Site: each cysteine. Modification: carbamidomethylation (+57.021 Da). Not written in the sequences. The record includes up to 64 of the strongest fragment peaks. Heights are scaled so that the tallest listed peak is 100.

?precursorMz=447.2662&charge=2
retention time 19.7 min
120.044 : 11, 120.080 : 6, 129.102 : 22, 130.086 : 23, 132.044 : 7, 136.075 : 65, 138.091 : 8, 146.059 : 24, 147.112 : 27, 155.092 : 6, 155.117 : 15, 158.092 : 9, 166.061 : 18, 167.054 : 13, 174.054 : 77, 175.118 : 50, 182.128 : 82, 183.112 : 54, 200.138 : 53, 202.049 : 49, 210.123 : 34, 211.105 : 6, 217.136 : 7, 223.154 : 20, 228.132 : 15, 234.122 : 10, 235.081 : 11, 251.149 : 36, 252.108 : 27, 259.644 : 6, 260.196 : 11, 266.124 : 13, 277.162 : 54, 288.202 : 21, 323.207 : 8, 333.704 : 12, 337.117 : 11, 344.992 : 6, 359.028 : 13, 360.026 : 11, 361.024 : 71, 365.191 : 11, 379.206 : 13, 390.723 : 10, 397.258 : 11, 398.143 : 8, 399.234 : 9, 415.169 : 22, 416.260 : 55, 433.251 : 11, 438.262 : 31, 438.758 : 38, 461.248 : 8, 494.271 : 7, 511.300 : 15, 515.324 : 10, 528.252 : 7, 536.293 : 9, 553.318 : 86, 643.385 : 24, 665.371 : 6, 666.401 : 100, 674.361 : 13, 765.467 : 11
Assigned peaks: 175.118: y1 | 288.202: y2 | 416.260: y3 | 553.318: y4 | 277.162: y4^2 | 666.401: y5 | 333.704: y5^2 | 765.467: y6 | 228.132: b2 | 158.092: y1-17 | 399.234: y3-17 | 536.293: y4-17 | 210.123: b2-18 | 211.105: b2-17 | 323.207: b3-18 | 461.248: b4-17 | 200.138: a2 | 438.262: prec-18^2 | 438.758: prec-17^2 | 379.206: internal-LHQ
Call: QVLHQLR - 98%
Modified residues: none
Explained intensity: 40%
Backbone bonds with an ion: 6 of 6
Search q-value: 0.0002
Measured neutral mass: 892.518 Da
Order taken from the database: none

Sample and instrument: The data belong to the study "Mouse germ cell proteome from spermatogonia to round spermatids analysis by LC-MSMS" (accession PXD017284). The sample was taken from Mus musculus. Sample details: material: male germ cells; fraction: fraction 4. The digestion used trypsin. Mass spectrometer Q Exactive HF, fragmentation HCD.